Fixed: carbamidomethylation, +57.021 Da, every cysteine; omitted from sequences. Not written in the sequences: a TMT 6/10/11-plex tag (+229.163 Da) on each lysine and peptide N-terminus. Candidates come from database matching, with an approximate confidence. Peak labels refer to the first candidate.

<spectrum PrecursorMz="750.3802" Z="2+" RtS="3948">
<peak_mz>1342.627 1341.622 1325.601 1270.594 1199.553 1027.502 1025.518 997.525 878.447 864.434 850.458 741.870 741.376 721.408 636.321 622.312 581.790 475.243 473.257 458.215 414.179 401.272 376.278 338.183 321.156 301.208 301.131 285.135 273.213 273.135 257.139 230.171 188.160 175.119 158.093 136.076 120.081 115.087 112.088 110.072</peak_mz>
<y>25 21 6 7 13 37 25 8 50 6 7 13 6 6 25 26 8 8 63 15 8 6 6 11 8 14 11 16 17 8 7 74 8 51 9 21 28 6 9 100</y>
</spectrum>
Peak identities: 175.119 is y1 +R, 338.183 is y2 +Y, 475.243 is y3 +H, 622.312 is y4 +F, 864.434 is y6 +IE, 1027.502 is y7 +Y, 1199.553 is y9 +GD, 301.208 is b1 +A, 473.257 is b3 +GD, 636.321 is b4 +Y, 878.447 is b6 +IE, 1025.518 is b7 +F, 581.790 is b8 2+ +H, 158.093 is y1-NH3, 321.156 is y2-NH3, 458.215 is y3-NH3, 273.213 is a1, 850.458 is a6, 997.525 is a7, 741.376 is precursor-H2O 2+, 741.870 is precursor-NH3 2+, 257.139 is internal FH-CO, 273.135 is internal HY-CO, 285.135 is internal FH, 301.131 is internal HY, 414.179 is internal EFH, 110.072 is H immonium, 112.088 is R-NH3 immonium, 120.081 is F immonium, 136.076 is Y immonium, 230.171 is whole tag
Best match: AGDYIEFHYR (confidence 99%)
Mods: only the fixed ones | Intensity explained: 89% | Bonds covered: 7 of 9 | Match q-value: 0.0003 | Protein's organism: Felis catus | Precursor neutral mass: 1498.746 Da | Stretches of unproven order: G2-D3, I5-E6

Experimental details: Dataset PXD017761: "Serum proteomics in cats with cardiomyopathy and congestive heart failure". Species: Felis catus. Conditions of this sample: material: serum. Enzymatic digestion was performed using trypsin. For these measurements the instrument was Q Exactive.